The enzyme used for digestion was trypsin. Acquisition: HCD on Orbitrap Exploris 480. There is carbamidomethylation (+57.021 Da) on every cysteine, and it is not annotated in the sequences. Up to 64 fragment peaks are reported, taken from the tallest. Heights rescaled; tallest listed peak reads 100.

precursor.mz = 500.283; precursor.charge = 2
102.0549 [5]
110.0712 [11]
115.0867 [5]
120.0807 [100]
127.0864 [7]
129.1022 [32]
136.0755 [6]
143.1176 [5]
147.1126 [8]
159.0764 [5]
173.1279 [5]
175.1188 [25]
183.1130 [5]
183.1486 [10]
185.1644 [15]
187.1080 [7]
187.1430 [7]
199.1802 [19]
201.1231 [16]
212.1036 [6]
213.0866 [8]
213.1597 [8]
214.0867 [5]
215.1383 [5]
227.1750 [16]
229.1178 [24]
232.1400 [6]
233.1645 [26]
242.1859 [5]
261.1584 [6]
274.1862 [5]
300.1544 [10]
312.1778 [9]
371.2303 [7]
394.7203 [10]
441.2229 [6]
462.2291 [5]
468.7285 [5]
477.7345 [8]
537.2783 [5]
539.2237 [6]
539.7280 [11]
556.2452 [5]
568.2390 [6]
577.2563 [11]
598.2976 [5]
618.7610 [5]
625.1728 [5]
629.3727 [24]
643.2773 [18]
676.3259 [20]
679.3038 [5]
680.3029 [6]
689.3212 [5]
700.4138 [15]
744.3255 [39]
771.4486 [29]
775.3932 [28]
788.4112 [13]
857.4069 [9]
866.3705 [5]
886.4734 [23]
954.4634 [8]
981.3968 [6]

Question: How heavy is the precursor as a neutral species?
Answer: M = (m/z − 1.00728) × 2 = 998.551 Da.

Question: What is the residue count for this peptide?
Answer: The peptide has 10 residues.

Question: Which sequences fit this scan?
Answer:
1. IDAAGNLIGR (confidence 99%)

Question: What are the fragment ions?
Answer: 771.4486 = y8, 175.1188 = y1, 629.3727 = y6, 229.1178 = b2, 886.4734 = y9, 201.1231 = a2, 700.4138 = y7, 300.1544 = b3, 232.1400 = y2
Likely also present: LKEPNFSDNPLTSDEHR (4+, m/z 500.49): 242.1859 = b2, 312.1778 = y2, 371.2303 = b3, 441.2229 = y3, 556.2452 = y4, 643.2773 = y5, 744.3255 = y6, 857.4069 = y7, 954.4634 = y8